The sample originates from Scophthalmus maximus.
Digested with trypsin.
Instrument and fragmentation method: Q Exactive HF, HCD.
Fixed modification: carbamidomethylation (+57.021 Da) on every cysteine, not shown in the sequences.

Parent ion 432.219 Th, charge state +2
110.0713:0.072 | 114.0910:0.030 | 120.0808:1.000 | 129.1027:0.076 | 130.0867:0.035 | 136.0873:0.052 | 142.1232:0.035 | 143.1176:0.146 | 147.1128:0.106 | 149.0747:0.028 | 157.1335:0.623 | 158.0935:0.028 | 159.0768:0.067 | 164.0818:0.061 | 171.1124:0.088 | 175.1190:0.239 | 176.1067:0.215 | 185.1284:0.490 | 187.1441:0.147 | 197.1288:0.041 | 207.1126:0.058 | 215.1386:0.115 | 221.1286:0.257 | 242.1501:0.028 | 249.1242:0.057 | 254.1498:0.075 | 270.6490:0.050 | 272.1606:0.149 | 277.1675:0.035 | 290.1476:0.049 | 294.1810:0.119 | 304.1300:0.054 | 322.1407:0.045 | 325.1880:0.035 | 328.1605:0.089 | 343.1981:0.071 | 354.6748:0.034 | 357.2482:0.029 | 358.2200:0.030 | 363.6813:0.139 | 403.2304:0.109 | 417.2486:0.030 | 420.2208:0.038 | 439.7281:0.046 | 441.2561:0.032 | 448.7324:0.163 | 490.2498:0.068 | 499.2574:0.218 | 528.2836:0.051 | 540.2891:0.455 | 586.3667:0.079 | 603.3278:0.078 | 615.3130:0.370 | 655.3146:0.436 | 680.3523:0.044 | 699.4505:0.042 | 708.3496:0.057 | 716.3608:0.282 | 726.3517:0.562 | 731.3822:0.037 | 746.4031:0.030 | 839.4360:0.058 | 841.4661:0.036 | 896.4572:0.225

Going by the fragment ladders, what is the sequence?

The precursor has m/z 432.219 and charge 2+, which gives a neutral mass of 862.423 Da.

y ladder, read from the C-terminal end, beginning with water plus a proton (19.018):
y1 147.1128: +128.0950 = K
y2 294.1810: +147.0682 = F
y4 528.2836: +234.1026 = a gap (could be A + Y, or F + S, or H + P, in either order)
y5 615.3130: +87.0294 = S
y6 716.3608: +101.0478 = T
Taking the last y ion from MH+ leaves 147.07 = F

Partial sequence: FTS<gap 234.1026>FK.

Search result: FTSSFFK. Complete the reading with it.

- SF: calculated 234.100, observed 234.1026
Whole peptide: calculated 862.423 Da, measured 862.423.

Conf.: firm
Assignments: 120.0808 [imm(F)]; 129.1027 [y1-H2O]; 130.0867 [y1-NH3]; 147.1128 [y1]; 221.1286 [a2]; 249.1242 [b2]; 294.1810 [y2]; 304.1300 [internal-SSF-H2O]; 322.1407 [internal-SSF]; 528.2836 [y4]; 615.3130 [y5]; 716.3608 [y6]